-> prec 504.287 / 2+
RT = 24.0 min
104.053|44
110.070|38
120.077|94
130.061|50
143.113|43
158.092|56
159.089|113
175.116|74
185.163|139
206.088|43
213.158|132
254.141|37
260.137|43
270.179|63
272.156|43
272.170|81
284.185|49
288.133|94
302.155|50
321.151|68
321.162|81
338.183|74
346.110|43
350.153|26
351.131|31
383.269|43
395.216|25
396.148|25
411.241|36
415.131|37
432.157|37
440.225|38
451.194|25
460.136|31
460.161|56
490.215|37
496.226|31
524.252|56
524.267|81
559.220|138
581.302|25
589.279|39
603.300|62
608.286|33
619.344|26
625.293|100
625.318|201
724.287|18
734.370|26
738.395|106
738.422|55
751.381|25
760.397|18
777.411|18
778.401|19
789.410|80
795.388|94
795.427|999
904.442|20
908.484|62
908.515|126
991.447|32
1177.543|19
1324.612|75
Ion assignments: 175.116 is y1, 338.183 is y2, 524.267 is y3, 625.318 is y4, 738.395 is y5, 795.427 is y6, 908.484 is y7, 213.158 is b2, 270.179 is b3, 383.269 is b4, 158.092 is y1-NH3, 321.151 is y2-NH3, 608.286 is y4-NH3, 777.411 is y6-H2O, 778.401 is y6-NH3, 185.163 is a2, 288.133 is int(TW), 350.153 is int(WY), 159.089 is imm. W
Interpretation: VLGITWYR
Chance of being right: 99%
Calculated mass: 1006.5600 Da
Share of listed intensity explained: 52%
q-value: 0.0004
Neutral mass: 1006.559 Da

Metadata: organism=Rattus rattus. Purified rat megalin preparation analysed by LC-MS/MS on a TripleTOF 5600. Recorded for this sample: extract: purified megalin with co-purified proteins. The digestion used trypsin. The mass spectrometer was TripleTOF 5600.